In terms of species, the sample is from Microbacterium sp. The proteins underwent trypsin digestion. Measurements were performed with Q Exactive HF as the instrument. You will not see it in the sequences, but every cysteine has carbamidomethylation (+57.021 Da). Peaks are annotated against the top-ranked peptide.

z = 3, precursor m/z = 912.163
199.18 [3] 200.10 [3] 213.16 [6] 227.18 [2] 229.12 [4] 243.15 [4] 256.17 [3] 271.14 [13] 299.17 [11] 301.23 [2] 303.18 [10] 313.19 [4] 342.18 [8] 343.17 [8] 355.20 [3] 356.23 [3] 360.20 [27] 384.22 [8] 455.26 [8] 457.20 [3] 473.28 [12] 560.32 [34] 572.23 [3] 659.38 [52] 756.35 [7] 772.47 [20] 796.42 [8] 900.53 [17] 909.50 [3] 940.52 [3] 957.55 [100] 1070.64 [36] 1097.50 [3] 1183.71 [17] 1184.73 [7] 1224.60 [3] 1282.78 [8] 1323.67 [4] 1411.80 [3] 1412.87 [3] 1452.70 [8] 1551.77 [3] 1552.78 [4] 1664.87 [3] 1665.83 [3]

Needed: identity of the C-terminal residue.
Arginine, i.e. R.

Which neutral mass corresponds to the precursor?
Subtract 1.00728 from the m/z and multiply the result by 3: 2733.467 Da.

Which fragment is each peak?
303.18 y3 +GAR, 360.20 y4 +G, 473.28 y5 +I, 560.32 y6 +S, 659.38 y7 +V, 772.47 y8 +L, 900.53 y9 +Q, 957.55 y10 +G, 1070.64 y11 +I, 1282.78 y13 +VL, 256.17 b3 +AIA, 313.19 b4 +G, 384.22 b5 +A, 455.26 b6 +A, 756.35 b9 +GED, 1224.60 b13, 1452.70 b15 +VE, 1551.77 b16 +V, 1664.87 b17 +L, 940.52 y10-NH3, 356.23 a5, 199.18 LI-CO internal, 200.10 AGA internal, 213.16 VL internal, 227.18 LI internal, 229.12 VE internal, 243.15 KN internal, 271.14 AGAA internal, 299.17 IGQ internal, 355.20 PEK internal, 1552.78 b16 13C

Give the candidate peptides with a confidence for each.
AIAGAAGEDPEKNVEVLIGQLVSIGGAR
Estimated probability: 0.99

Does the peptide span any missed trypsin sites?
1; cleavage was missed after K12.

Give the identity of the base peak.
The peak at m/z 957.55 belongs to y10, i.e. the last 10 residues (GQLVSIGGAR), charge 1+.